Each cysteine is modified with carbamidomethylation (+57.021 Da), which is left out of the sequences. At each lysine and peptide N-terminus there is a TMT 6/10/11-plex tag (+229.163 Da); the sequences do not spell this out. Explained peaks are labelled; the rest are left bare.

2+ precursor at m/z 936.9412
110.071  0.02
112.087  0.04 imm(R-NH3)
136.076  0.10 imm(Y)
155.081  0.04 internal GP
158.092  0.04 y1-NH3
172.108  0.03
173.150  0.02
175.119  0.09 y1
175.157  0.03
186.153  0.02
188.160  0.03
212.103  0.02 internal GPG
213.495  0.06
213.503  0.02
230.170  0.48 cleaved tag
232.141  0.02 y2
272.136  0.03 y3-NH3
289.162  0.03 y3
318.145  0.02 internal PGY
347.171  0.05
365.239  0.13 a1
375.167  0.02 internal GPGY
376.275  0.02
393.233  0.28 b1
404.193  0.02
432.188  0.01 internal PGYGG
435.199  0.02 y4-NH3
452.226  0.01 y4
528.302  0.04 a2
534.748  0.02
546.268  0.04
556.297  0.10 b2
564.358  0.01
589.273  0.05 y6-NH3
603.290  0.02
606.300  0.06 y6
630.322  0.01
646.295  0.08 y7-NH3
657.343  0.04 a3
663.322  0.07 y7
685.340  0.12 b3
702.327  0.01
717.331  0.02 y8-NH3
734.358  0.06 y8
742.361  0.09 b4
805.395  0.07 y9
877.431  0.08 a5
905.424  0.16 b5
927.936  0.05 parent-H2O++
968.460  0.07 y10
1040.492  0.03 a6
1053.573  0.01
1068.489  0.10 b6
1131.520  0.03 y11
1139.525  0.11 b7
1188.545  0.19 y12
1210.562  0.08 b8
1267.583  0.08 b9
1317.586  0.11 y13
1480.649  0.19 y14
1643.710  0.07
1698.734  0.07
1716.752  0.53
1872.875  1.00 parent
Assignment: YYEGYYAAGPGYGGR
Probability: 0.99
Modified residues: only the fixed ones
Elemental formula: C85[13C]4H118N19[15N]O25
Mass error: -0.2 ppm
Share of listed intensity explained: 80%
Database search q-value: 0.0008
Observed mass: 1871.868 Da
Order not shown by the fragments: P10-G11

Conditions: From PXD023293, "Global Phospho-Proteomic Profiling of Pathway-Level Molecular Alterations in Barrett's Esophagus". The sample under study is from Homo sapiens. Experimental condition: material: esophageal biopsy; multiplexed: Barrett's esophagus, paired adjacent normal and non-Barrett's control biopsies. Digestion of the proteins employed trypsin. MS used: Q Exactive HF-X. Peaks come from MaxQuant's processed lists, in which most multiply charged fragments are given as 1+.